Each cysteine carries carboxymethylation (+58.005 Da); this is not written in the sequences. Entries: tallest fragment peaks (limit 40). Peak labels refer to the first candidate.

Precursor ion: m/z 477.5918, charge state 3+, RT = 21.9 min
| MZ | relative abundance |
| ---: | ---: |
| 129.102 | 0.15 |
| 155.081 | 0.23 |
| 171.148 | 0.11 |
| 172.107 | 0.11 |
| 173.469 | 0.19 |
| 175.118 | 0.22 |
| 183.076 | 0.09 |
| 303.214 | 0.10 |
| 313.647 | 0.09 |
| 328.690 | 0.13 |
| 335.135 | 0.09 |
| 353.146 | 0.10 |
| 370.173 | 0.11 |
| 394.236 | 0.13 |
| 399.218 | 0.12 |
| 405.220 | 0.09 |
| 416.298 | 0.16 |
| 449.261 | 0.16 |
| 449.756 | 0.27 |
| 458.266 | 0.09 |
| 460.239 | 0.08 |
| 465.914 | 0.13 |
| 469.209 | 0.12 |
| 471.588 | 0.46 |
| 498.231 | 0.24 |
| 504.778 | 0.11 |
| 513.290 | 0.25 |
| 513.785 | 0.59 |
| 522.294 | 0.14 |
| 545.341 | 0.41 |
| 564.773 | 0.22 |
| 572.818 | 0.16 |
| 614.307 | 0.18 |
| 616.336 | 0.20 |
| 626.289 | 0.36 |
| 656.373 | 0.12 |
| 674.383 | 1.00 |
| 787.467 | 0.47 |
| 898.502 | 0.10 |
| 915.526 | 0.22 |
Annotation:
m/z 175.118: y1
m/z 303.214: y2
m/z 416.298: y3
m/z 545.341: y4
m/z 674.383: y5
m/z 787.467: y6
m/z 394.236: y6++
m/z 915.526: y7
m/z 458.266: y7++
m/z 522.294: y8++
m/z 572.818: y9++
m/z 616.336: y10++
m/z 656.373: y5-H2O
m/z 328.690: y5-H2O++
m/z 898.502: y7-NH3
m/z 449.261: y7-H2O++
m/z 449.756: y7-NH3++
m/z 513.290: y8-H2O++
m/z 513.785: y8-NH3++
m/z 183.076: b2-NH3
m/z 370.173: b4-H2O
m/z 498.231: b5-H2O
m/z 626.289: b6-H2O
m/z 172.107: a2
m/z 471.588: p-H2O+++
Peptide: QASTQQIEELKR [99%]
PTMs: none | Monoisotopic mass: 1429.7525 Da | Explained intensity: 76% | Bonds covered: 10 of 11 | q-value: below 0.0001 | Taxon: Sus scrofa | Order taken from the database: Q1-A2

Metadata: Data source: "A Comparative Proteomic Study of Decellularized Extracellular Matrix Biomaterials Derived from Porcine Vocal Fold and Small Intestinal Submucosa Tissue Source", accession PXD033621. Material from Sus scrofa was analysed. Sample details: material: vocal fold; treatment: native (not decellularized). Peptides were generated by digestion with trypsin. Measurements were performed with Orbitrap Fusion as the instrument.